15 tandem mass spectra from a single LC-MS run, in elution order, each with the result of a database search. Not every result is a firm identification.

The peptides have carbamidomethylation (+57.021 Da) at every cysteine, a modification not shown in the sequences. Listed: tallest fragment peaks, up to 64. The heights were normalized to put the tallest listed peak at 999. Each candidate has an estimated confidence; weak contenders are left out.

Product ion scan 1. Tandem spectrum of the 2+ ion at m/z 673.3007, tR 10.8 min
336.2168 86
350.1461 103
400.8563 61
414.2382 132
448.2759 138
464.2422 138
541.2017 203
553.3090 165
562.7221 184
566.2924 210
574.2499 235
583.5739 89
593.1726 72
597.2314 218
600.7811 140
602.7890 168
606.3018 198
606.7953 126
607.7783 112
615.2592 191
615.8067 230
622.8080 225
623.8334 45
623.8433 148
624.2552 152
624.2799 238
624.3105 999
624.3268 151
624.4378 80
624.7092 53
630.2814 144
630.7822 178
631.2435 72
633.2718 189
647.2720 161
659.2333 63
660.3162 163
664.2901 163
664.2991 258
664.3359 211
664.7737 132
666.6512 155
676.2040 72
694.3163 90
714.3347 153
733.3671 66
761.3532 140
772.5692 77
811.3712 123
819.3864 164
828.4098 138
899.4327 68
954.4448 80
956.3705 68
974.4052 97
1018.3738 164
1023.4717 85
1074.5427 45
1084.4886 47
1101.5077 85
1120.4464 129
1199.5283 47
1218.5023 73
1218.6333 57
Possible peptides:
- KPSTSSVTS[Phospho]DEK (confidence 55%)
- KPSTSSVT[Phospho]SDEK (confidence 15%)
- KPSTS[Phospho]SVTSDEK (confidence 5%)
- KPSTSS[Phospho]VTSDEK (confidence 5%)
Too few site-determining ions to place the modification firmly.
Organism: Homo sapiens; Neutral mass: 1344.587 Da
Marked peaks for the leading candidate: 659.2333: y5; 1120.4464: y10; 414.2382: b4; 660.3162: y6-H3PO4; 1101.5077: b11-H3PO4; 624.3105: precursor-H3PO4++; 664.2901: precursor-H2O++; 664.7737: precursor-NH3++

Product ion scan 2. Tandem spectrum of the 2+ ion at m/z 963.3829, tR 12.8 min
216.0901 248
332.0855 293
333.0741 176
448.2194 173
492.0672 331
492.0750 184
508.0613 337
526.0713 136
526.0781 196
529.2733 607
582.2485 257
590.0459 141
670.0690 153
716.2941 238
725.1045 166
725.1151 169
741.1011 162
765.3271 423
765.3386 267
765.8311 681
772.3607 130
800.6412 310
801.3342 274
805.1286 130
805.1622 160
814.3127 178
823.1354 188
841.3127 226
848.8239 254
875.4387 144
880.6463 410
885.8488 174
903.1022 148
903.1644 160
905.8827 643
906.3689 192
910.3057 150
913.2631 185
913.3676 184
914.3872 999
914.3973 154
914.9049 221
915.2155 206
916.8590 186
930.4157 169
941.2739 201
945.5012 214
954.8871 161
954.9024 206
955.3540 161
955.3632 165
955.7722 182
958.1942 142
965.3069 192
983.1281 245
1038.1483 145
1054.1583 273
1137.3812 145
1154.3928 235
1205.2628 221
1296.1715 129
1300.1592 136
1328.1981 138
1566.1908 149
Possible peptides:
- ASAS[Phospho]PGENDSGTGGEEPQR (confidence 85%)
Modifications: phosphorylation on S4; Organism: Homo sapiens; Neutral mass: 1924.751 Da
Marked peaks: 529.2733: y4; 772.3607: y7; 930.4157: y9; 765.3271: y15++; 848.8239: y16++; 1154.3928: b12; 582.2485: b7-H3PO4; 955.3632: b11-H3PO4; 1137.3812: b12-NH3; 914.3872: precursor-H3PO4++; 765.8311: y15++ 13C

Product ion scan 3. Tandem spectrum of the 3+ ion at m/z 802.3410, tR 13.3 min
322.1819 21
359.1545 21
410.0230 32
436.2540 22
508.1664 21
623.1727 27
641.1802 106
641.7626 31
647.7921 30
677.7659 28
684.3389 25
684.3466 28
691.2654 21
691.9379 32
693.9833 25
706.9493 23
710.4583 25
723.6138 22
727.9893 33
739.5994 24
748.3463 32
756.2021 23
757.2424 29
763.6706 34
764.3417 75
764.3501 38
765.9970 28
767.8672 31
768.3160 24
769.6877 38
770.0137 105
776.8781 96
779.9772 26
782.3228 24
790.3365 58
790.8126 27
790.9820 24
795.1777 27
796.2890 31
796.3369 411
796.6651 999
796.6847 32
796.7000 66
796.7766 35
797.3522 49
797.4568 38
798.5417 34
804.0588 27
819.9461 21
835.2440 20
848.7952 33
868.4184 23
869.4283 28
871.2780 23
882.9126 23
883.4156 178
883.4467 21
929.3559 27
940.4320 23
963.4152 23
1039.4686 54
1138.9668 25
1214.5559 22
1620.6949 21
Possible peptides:
- QTES[Phospho]DPDADRTTLNHADHSSK (confidence 85%)
Modifications: phosphorylation on S4; Organism: Homo sapiens; Neutral mass: 2404.001 Da
Marked peaks: 776.8781: y14++; 882.9126: y16++; 940.4320: y17++; 1138.9668: y20++; 359.1545: b3; 641.1802: b5; 764.3417: y7-NH3; 767.8672: y14-H2O++; 1039.4686: y19-H3PO4++; 623.1727: b5-H2O; 835.2440: b7-H2O; 769.6877: precursor-H3PO4+++; 796.3369: precursor-H2O+++; 796.6651: precursor-NH3+++

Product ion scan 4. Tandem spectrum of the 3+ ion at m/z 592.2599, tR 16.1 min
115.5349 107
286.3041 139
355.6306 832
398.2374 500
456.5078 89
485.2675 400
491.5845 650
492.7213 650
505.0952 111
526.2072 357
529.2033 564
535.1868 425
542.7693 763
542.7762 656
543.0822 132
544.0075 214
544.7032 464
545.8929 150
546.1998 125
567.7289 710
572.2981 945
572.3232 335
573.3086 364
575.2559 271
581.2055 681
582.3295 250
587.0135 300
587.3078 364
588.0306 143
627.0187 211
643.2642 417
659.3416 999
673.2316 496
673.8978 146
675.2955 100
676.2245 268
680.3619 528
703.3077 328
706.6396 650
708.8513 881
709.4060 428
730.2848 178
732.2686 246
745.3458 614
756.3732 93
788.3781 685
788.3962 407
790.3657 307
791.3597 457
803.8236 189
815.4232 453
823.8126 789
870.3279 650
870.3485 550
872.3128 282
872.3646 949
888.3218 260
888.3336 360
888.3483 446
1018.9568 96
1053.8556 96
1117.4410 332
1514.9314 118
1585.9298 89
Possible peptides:
- AHS[Phospho]PAEGASVESSSPGPK (confidence 90%)
Modifications: phosphorylation on S3; Organism: Homo sapiens; Neutral mass: 1773.758 Da
Marked peaks: 398.2374: y4; 485.2675: y5; 572.2981: y6; 659.3416: y7; 788.3781: y8; 673.2316: b6; 888.3218: b9; 542.7693: y12-H2O++; 575.2559: b6-H3PO4; 703.3077: b8-H3PO4; 870.3279: b9-H2O

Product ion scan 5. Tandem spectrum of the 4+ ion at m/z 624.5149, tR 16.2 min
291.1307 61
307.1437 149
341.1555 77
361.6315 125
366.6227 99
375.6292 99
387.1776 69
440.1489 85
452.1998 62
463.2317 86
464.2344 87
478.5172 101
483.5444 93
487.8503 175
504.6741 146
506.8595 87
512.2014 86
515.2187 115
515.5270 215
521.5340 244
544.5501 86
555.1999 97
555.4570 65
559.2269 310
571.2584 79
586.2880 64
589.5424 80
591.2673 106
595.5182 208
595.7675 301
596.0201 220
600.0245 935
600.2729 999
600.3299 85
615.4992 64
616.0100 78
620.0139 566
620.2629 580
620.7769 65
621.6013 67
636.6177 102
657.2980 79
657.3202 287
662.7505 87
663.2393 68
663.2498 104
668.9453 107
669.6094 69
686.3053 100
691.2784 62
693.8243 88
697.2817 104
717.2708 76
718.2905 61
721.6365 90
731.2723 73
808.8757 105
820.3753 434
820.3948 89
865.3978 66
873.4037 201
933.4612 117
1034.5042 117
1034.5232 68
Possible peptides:
- RDS[Phospho]SSHEETGASHTLYGHGVCK (confidence 55%)
- RDSS[Phospho]SHEETGASHTLYGHGVCK (confidence 25%)
- RDSSS[Phospho]HEETGASHTLYGHGVCK (confidence 20%)
Too few site-determining ions to place the modification firmly.
Organism: Homo sapiens; Neutral mass: 2494.030 Da
Marked peaks for the leading candidate: 307.1437: y2; 463.2317: y4; 657.3202: y6; 820.3753: y7; 933.4612: y8; 1034.5042: y9; 586.2880: y10++; 693.8243: y13++; 808.8757: y15++; 873.4037: y16++; 657.2980: y18+++; 686.3053: y19+++; 375.6292: b6++; 440.1489: b7++; 504.6741: b8++; 555.1999: b9++; 662.7505: b12++; 731.2723: b13++; 487.8503: b13+++; 521.5340: b14+++; 559.2269: b15+++; 697.2817: b19+++; 341.1555: b3-H3PO4; 515.2187: b5-H3PO4; 366.6227: b6-H2O++; 600.0245: precursor-H3PO4++++; 620.0139: precursor-H2O++++; 620.2629: precursor-NH3++++; 600.2729: precursor-H3PO4++++ 13C; 663.2498: b12++ 13C

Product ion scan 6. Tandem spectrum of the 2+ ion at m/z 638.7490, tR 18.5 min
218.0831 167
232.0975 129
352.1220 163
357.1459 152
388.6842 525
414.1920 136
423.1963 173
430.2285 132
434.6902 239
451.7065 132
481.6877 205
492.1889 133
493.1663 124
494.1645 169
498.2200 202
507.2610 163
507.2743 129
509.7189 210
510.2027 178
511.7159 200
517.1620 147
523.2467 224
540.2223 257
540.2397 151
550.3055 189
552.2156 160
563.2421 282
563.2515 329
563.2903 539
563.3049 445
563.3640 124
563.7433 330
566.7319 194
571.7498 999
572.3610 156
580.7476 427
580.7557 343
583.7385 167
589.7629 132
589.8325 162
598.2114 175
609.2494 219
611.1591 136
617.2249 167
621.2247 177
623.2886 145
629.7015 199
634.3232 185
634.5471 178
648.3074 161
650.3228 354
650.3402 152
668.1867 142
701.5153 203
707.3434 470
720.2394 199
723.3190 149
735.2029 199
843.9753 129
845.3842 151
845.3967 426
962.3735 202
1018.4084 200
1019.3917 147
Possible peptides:
- EEGSS[Phospho]GSGPSFR (confidence 45%)
- EEGS[Phospho]SGSGPSFR (confidence 45%)
Too few site-determining ions to place the modification firmly.
Organism: Homo sapiens; Neutral mass: 1275.483 Da
Marked peaks for the leading candidate: 563.2903: y5; 650.3228: y6; 707.3434: y7; 1018.4084: y10; 388.6842: y8-H3PO4++; 589.7629: precursor-H3PO4++

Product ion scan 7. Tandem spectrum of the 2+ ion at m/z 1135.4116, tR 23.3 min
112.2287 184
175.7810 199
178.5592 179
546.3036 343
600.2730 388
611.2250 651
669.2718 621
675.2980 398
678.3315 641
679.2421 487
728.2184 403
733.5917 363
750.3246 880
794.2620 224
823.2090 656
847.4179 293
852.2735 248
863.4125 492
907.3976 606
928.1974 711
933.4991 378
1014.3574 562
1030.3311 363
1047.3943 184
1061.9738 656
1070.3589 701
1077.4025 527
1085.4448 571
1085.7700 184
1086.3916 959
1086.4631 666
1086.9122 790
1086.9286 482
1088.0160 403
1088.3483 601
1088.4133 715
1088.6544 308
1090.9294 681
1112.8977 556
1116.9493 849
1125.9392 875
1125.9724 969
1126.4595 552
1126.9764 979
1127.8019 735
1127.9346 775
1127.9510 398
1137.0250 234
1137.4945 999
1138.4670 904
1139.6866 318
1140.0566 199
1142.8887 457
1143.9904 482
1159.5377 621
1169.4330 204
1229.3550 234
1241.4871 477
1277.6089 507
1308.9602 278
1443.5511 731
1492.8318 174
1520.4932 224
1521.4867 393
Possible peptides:
- DSELSDTDS[Phospho]GCCLGQSESDK (confidence 25%)
- DSELS[Phospho]DTDSGCCLGQSESDK (confidence 20%)
- DS[Phospho]ELSDTDSGCCLGQSESDK (confidence 5%)
- DSELSDT[Phospho]DSGCCLGQSESDK (confidence 5%)
Too few site-determining ions to place the modification firmly.
Neutral mass: 2268.809 Da
Marked peaks for the leading candidate: 750.3246: y7; 863.4125: y8; 1030.3311: b9; 1520.4932: b13; 675.2980: y6-H2O; 1229.3550: b11-H2O; 1521.4867: b13 13C

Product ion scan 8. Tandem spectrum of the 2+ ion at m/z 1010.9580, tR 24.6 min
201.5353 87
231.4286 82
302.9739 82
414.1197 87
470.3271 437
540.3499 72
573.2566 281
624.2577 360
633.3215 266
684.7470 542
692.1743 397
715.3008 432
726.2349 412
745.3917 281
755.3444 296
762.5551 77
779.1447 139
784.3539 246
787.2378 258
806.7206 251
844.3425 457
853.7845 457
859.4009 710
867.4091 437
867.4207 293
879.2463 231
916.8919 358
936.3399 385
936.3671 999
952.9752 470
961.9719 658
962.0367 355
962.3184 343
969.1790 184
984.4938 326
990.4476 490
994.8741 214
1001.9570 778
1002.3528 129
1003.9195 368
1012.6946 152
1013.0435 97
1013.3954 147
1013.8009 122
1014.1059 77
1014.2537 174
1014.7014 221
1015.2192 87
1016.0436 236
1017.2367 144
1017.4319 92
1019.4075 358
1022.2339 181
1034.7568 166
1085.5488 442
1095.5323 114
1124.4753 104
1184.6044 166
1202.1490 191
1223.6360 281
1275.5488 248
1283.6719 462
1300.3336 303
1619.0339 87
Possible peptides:
- SAESPTS[Phospho]PVTSETGSTFKK (confidence 50%)
- S[Phospho]AESPTSPVTSETGSTFKK (confidence 25%)
- SAESPT[Phospho]SPVTSETGSTFKK (confidence 5%)
- SAES[Phospho]PTSPVTSETGSTFKK (confidence 5%)
Too few site-determining ions to place the modification firmly.
Organism: Homo sapiens; Neutral mass: 2019.901 Da
Marked peaks for the leading candidate: 984.4938: y9; 1085.5488: y10; 1184.6044: y11; 867.4091: y16++; 573.2566: b6; 936.3671: b9; 1019.4075: b10-H2O; 961.9719: precursor-H3PO4++; 1001.9570: precursor-H2O++

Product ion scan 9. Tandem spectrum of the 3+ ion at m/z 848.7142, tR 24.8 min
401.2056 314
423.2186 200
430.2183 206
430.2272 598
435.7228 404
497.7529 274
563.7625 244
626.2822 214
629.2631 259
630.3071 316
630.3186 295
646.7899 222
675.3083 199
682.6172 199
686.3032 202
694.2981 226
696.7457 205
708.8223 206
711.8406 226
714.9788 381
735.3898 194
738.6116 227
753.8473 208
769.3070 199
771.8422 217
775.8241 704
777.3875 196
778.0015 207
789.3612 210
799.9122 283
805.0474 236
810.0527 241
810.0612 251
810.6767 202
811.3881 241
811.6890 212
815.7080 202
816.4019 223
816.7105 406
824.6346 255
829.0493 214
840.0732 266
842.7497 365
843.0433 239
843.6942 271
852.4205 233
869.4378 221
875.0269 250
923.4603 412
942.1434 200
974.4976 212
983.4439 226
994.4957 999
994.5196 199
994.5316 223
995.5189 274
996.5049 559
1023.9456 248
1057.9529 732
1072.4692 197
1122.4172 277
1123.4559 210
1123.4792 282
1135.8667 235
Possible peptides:
- GGAHLTESVAAPDSGASS[Phospho]PAAAEPGEK (confidence 65%)
- GGAHLTESVAAPDSGAS[Phospho]SPAAAEPGEK (confidence 25%)
Too few site-determining ions to place the modification firmly.
Organism: Homo sapiens; Neutral mass: 2543.121 Da
Marked peaks for the leading candidate: 430.2272: y4; 630.3071: y6; 869.4378: y9; 1123.4559: y11; 775.8241: y16++; 852.4205: b9; 923.4603: b10; 994.4957: b11; 497.7529: b11++; 1057.9529: b23++; 789.3612: b18-H3PO4++; 843.0433: precursor-NH3+++

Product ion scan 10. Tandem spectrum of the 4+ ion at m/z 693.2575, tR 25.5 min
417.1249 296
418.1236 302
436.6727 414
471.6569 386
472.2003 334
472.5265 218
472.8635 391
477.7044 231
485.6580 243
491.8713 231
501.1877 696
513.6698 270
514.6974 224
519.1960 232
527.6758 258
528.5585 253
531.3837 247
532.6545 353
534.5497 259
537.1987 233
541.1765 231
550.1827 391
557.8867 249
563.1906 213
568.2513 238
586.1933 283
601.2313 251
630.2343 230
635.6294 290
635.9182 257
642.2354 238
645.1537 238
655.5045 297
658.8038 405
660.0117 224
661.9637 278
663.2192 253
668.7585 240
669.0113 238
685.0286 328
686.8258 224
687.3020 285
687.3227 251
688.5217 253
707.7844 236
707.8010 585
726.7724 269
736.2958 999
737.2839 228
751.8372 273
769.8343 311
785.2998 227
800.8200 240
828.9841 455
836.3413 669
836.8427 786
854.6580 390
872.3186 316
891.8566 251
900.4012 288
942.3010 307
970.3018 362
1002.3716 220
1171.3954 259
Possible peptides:
- DGDEKT[Phospho]DEEAEGPYS[Phospho]DNEMLTHK (confidence 60%)
- DGDEKT[Phospho]DEEAEGPYSDNEMLT[Phospho]HK (confidence 25%)
Too few site-determining ions to place the modification firmly.
Organism: Homo sapiens; Neutral mass: 2769.001 Da
Marked peaks for the leading candidate: 707.7844: y11++; 472.2003: y11+++; 736.2958: y12++; 800.8200: y13++; 836.3413: y14++; 557.8867: y14+++; 785.2998: y19+++; 417.1249: b4; 970.3018: b8; 485.6580: b8++; 550.1827: b9++; 658.8038: y11-H3PO4++; 687.3020: y12-H3PO4++; 751.8372: y13-H3PO4++; 891.8566: y15-H2O++; 872.3186: b8-H3PO4; 436.6727: b8-H3PO4++; 501.1877: b9-H3PO4++; 541.1765: b9-H2O++; 601.2313: b11-H3PO4++; 942.3010: a8; 668.7585: precursor-H3PO4++++; 669.0113: precursor-H3PO4++++ 13C; 836.8427: y14++ 13C

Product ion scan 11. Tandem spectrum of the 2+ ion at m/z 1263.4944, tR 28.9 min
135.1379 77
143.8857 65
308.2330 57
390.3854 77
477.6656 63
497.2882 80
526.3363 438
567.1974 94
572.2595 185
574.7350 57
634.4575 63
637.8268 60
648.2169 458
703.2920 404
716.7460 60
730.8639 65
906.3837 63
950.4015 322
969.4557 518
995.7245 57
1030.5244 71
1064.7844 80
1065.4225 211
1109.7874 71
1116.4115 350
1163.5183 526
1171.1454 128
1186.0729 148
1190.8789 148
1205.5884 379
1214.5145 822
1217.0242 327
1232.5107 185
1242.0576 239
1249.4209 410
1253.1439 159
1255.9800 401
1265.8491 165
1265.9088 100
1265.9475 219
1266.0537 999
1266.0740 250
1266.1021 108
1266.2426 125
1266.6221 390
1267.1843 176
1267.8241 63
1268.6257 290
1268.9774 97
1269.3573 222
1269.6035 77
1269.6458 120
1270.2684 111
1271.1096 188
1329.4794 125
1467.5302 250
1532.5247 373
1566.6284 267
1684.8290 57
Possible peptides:
- AELEEMEEVHPS[Phospho]DEEEEDATK (confidence 90%)
Modifications: phosphorylation on S12; Organism: Homo sapiens; Neutral mass: 2524.974 Da
Marked peaks: 950.4015: y8; 1065.4225: y9; 1329.4794: y11; 572.2595: b5; 703.2920: b6; 1214.5145: precursor-H3PO4++

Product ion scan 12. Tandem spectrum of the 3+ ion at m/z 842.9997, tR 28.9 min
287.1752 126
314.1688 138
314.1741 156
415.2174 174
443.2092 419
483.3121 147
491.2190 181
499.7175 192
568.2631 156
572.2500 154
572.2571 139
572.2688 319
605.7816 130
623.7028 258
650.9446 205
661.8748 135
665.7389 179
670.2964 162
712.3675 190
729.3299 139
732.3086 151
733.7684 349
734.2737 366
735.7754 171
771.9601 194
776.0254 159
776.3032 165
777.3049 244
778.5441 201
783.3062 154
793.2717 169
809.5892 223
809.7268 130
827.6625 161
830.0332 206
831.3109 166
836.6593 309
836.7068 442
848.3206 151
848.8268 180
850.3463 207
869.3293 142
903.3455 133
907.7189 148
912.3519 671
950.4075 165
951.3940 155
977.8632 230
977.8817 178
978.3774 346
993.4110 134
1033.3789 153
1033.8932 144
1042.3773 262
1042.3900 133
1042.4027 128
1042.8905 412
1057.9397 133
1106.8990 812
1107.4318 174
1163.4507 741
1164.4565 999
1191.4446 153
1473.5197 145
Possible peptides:
- AELEEMEEVHPS[Phospho]DEEEEDATK with an M+1 precursor (confidence 85%)
Modifications: phosphorylation on S12; Neutral mass: 2525.977 Da (M+1 peak)
Marked peaks: 950.4075: y8; 733.7684: y12++; 783.3062: y13++; 912.3519: y15++; 977.8632: y16++; 1042.3900: y17++; 1106.8990: y18++; 1163.4507: y19++; 314.1688: b3; 443.2092: b4; 572.2571: b5; 903.3455: y15-H2O++; 993.4110: y17-H3PO4++; 1033.3789: y17-H2O++; 1033.8932: y17-NH3++; 1057.9397: y18-H3PO4++; 415.2174: a4; 836.6593: precursor-H2O+++; 734.2737: y12++ 13C; 1042.8905: y17++ 13C

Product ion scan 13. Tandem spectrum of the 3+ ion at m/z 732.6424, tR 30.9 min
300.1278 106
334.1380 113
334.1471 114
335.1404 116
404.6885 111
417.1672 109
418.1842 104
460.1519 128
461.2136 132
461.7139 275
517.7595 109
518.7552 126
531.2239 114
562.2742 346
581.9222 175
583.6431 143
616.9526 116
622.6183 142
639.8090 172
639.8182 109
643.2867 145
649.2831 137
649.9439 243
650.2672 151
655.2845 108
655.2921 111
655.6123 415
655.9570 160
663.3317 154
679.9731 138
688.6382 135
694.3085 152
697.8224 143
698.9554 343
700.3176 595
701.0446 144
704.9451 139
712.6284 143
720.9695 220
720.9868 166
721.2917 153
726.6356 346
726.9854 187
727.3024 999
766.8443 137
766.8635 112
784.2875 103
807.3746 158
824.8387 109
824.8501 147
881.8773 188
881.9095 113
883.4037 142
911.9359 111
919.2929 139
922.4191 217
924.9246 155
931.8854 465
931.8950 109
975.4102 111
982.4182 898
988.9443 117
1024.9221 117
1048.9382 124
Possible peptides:
- TMTTNSS[Phospho]DPFLNSGTYHSR (confidence 45%)
- TMTTNS[Phospho]SDPFLNSGTYHSR (confidence 35%)
- TMTT[Phospho]NSSDPFLNSGTYHSR (confidence 10%)
Too few site-determining ions to place the modification firmly.
Organism: Homo sapiens; Neutral mass: 2194.905 Da
Marked peaks for the leading candidate: 562.2742: y4; 663.3317: y5; 807.3746: y7; 461.2136: y8++; 517.7595: y9++; 639.8182: y11++; 931.8854: y16++; 982.4182: y17++; 655.2845: y17+++; 334.1471: b3; 531.2239: b5-H2O; 726.6356: precursor-H2O+++

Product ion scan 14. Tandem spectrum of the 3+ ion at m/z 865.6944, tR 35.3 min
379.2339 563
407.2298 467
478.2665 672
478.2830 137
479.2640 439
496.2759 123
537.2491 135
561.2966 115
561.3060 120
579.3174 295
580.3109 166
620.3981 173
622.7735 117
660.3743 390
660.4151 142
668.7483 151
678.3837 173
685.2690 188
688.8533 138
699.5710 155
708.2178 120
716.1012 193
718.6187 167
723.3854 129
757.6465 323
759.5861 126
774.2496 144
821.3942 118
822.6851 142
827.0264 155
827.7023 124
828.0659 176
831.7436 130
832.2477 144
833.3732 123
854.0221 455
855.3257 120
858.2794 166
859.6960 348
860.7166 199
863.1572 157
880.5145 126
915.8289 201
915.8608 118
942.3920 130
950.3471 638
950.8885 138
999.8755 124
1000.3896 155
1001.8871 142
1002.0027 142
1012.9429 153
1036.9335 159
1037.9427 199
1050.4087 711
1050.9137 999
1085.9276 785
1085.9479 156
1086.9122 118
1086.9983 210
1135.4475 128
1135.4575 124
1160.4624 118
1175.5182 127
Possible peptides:
- EPVVATVALTEARDSDS[Phospho]S[Phospho]DTDEK (confidence 30%)
- EPVVATVALTEARDS[Phospho]DSS[Phospho]DTDEK (confidence 25%)
- EPVVATVALTEARDS[Phospho]DS[Phospho]SDTDEK (confidence 10%)
- EPVVATVALTEARDSDS[Phospho]SDT[Phospho]DEK (confidence 5%)
Too few site-determining ions to place the modification firmly.
Neutral mass: 2594.061 Da
Marked peaks for the leading candidate: 774.2496: y6; 858.2794: y14++; 950.3471: y16++; 999.8755: y17++; 1050.4087: y18++; 1085.9276: y19++; 1135.4575: y20++; 822.6851: y22+++; 496.2759: b5; 880.5145: b9; 1160.4624: b21++; 950.8885: y17-H3PO4++; 1036.9335: y19-H3PO4++; 407.2298: b4-H2O; 478.2665: b5-H2O; 579.3174: b6-H2O; 678.3837: b7-H2O; 660.3743: b13-H2O++; 859.6960: precursor-H2O+++; 1050.9137: y18++ 13C

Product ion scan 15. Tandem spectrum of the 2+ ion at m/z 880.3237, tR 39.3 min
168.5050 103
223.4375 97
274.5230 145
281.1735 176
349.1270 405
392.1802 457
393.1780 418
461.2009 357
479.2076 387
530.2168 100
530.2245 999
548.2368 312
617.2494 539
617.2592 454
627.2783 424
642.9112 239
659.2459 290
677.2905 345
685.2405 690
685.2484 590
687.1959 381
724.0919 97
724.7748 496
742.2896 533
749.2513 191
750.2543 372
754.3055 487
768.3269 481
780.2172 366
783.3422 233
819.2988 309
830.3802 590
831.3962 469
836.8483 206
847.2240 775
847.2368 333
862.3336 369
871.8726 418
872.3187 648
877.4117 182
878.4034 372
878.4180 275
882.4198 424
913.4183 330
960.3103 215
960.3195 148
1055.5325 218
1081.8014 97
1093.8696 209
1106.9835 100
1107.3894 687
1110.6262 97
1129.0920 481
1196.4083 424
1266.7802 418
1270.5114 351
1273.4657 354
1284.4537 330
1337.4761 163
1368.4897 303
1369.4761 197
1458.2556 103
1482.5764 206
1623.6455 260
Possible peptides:
- DYLSSSFLCS[Phospho]DDDR (confidence 90%)
Modifications: phosphorylation on S10; Organism: Homo sapiens; Neutral mass: 1758.633 Da
Marked peaks: 687.1959: y5; 847.2240: y6; 960.3103: y7; 1107.3894: y8; 1368.4897: y11; 392.1802: b3; 479.2076: b4; 913.4183: b8; 749.2513: y6-H3PO4; 862.3336: y7-H3PO4; 1270.5114: y11-H3PO4; 461.2009: b4-H2O; 548.2368: b5-H2O; 1337.4761: b11-H2O

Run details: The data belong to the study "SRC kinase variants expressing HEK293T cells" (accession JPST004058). Organism(s): Homo sapiens. Conditions of this sample: strain: HEK293T; material: cell lysate; extract: TiO2 phosphopeptide enrichment; genotype: GFP only (control). enzyme=trypsin.